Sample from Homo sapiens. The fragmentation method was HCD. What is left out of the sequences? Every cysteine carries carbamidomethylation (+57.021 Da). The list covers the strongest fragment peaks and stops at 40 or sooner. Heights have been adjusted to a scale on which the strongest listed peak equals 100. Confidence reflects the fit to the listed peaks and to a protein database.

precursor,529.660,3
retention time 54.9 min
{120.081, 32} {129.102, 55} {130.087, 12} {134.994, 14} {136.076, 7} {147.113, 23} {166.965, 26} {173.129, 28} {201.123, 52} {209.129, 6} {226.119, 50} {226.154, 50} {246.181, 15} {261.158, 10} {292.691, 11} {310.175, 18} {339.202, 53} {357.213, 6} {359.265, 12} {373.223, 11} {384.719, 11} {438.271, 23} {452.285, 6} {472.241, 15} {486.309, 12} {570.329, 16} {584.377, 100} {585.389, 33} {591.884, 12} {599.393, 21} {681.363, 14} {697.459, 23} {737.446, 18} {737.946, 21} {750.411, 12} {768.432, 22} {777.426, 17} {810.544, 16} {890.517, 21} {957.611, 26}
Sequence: [+42.0106]-VNVFKFIIPQIVK (prob. 99%)
Theoretical neutral mass: 1585.9596 Da; Matched intensity: 48%; Backbone bonds with an ion: 7 of 12; From protein: L-lactate dehydrogenase B chain (LDHB, P07195); Residues: 115-127; Measured neutral mass: 1585.958 Da; Residues whose order the peaks leave open: V1-K5, P9-Q10
Fragment assignments:
584.377 → y5
129.102 → y1-H2O
339.202 → int IPQ
120.081 → imm. F
957.611 → y8
438.271 → int PQIV
697.459 → y6
147.113 → y1
890.517 → b7
777.426 → b6
810.544 → y7
246.181 → y2
130.087 → y1-NH3
359.265 → y3
292.691 → y5 2+
452.285 → int IIPQ